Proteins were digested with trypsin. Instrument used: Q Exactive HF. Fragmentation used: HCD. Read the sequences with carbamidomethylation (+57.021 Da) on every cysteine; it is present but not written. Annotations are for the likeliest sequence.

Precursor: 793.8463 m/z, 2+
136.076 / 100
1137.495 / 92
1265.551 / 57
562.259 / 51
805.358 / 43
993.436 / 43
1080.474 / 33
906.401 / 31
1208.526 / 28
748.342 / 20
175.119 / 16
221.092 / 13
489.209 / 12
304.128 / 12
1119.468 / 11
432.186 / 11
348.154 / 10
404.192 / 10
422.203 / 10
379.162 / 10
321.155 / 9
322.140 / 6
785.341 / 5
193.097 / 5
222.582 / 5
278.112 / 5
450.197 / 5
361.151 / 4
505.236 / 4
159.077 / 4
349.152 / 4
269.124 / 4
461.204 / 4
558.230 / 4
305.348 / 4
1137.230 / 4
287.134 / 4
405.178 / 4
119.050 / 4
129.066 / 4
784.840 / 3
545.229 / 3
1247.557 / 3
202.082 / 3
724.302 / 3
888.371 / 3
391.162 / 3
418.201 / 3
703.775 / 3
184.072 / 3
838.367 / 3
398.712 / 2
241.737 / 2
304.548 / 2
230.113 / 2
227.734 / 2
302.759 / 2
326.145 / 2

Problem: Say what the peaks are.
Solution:
m/z 129.066: internal GA
m/z 136.076: Imm-Y
m/z 159.077: b2
m/z 175.119: y1
m/z 184.072: internal SN-18
m/z 193.097: internal GY-28
m/z 202.082: internal SN
m/z 221.092: internal GY
m/z 278.112: internal GYG
m/z 287.134: y2-17
m/z 304.128: b3-18
m/z 322.140: b3
m/z 349.152: internal GYGA
m/z 361.151: b4-18
m/z 379.162: b4
m/z 418.201: y3
m/z 422.203: a5
m/z 432.186: b5-18
m/z 450.197: b5
m/z 489.209: b6-18
m/z 505.236: y4
m/z 545.229: y5-17
m/z 562.259: y5
m/z 748.342: y6
m/z 784.840: precursor-18(2+)
m/z 785.341: precursor-17(2+)
m/z 805.358: y7
m/z 906.401: y8
m/z 993.436: y9
m/z 1080.474: y10
m/z 1119.468: y11-18
m/z 1137.495: y11
m/z 1208.526: y12
m/z 1247.557: y13-18
m/z 1265.551: y13

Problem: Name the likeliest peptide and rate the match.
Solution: TGYGAGSSTGWGSNER, probability 99%